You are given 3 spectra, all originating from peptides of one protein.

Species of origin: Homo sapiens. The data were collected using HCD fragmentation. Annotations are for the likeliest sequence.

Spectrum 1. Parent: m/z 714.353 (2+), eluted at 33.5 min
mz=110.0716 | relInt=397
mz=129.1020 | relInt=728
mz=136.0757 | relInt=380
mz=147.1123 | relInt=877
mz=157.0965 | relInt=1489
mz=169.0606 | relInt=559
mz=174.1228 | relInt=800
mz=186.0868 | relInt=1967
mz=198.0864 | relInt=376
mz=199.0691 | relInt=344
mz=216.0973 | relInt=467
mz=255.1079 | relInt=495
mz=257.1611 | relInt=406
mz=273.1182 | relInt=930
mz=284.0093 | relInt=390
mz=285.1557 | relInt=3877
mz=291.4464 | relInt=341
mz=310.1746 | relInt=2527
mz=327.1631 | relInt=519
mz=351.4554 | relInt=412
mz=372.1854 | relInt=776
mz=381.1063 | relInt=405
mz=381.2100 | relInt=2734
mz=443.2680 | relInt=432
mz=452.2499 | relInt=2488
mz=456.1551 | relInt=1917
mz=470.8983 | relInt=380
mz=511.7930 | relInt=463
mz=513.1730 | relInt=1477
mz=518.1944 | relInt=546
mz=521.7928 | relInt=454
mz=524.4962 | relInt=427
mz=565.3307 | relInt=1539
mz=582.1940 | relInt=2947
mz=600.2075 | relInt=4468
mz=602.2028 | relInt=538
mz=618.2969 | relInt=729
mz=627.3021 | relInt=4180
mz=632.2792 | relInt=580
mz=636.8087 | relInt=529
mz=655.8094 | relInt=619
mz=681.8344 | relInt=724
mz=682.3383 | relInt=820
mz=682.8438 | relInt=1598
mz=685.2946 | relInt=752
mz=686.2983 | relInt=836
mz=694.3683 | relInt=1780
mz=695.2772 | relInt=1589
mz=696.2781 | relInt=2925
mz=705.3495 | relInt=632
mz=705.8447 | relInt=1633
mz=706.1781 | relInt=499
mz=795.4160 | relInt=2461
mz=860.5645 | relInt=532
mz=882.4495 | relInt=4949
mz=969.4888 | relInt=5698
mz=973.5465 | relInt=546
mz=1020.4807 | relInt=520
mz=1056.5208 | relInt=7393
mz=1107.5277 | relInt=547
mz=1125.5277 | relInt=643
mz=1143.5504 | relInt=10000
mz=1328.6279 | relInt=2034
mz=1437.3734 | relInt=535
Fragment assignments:
mz,ion
147.1123,y1 +K
310.1746,y2 +Y
381.2100,y3 +A
452.2499,y4 +A
565.3307,y5 +L
694.3683,y6 +E
795.4160,y7 +T
882.4495,y8 +S
969.4888,y9 +S
1056.5208,y10 +S
1143.5504,y11 +S
1328.6279,y13 +GQ
157.0965,b2 +VG
285.1557,b3 +Q
372.1854,b4 +S
1125.5277,y11-18
627.3021,y12-18^2
655.8094,y13-18^2
129.1020,a2
257.1611,a3
705.3495,prec-18^2
705.8447,prec-17^2
186.0868,int GQ
198.0864,int QS-18
216.0973,int QS
255.1079,int GQS-18
273.1182,int GQS
136.0757,Y immonium
Proposed peptide: VGQSSSSTELAAYK, near certain, 99%

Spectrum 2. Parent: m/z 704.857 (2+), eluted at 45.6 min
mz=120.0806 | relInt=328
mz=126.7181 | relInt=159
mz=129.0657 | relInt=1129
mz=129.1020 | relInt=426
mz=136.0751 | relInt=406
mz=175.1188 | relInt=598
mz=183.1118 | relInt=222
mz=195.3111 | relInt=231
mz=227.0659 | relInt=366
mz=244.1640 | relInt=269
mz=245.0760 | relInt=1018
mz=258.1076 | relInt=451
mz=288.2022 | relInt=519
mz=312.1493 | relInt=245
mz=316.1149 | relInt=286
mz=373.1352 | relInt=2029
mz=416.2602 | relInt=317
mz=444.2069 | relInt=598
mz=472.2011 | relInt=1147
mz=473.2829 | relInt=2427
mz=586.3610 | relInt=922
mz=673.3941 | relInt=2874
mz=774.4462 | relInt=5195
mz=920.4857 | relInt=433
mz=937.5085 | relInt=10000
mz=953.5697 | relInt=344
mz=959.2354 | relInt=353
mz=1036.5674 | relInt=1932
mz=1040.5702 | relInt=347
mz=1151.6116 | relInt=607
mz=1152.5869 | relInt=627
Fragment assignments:
mz,ion
175.1188,y1 +R
288.2022,y2 +L
416.2602,y3 +Q
473.2829,y4 +G
586.3610,y5 +L
673.3941,y6 +S
774.4462,y7 +T
937.5085,y8 +Y
1036.5674,y9 +V
1151.6116,y10 +D
129.0657,b2 +GA
258.1076,b3 +E
373.1352,b4 +D
472.2011,b5 +V
920.4857,y8-17
444.2069,a5
227.0659,int ED-18
245.0760,int ED
316.1149,int AED
136.0751,Y immonium
Proposed peptide: GAEDVYTSLGQLR, near certain, 99%

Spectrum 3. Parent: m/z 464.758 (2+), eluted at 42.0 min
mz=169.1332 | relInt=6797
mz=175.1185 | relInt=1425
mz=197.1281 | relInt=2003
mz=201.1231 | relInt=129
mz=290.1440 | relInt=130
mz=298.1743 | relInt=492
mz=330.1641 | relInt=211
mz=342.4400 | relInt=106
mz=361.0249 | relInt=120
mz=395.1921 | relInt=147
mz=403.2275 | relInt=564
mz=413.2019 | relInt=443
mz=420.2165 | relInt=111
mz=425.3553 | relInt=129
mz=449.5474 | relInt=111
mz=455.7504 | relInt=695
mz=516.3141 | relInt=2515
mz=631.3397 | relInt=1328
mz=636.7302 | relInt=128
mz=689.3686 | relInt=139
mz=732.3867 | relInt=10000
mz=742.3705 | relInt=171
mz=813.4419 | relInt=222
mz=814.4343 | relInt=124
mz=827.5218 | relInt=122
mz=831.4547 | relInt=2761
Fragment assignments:
mz,ion
175.1185,y1 +R
290.1440,y2 +D
403.2275,y3 +L
516.3141,y4 +L
631.3397,y5 +D
732.3867,y6 +T
831.4547,y7 +V
197.1281,b2 +PV
298.1743,b3 +T
413.2019,b4 +D
813.4419,y7-18
814.4343,y7-17
395.1921,b4-18
169.1332,a2
455.7504,prec-18^2
201.1231,int VT
330.1641,int TDL
Proposed peptide: PVTDLLDR, near certain, 99%

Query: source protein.
Carboxy-terminal domain RNA polymerase II polypeptide A small phosphatase 2 (CTDSP2, O14595).

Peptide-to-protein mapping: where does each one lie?
VGQSSSSTELAAYK (50-63), PVTDLLDR (172-179), GAEDVYTSLGQLR (257-269).

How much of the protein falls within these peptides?
Covered residues: 35/271 (13%).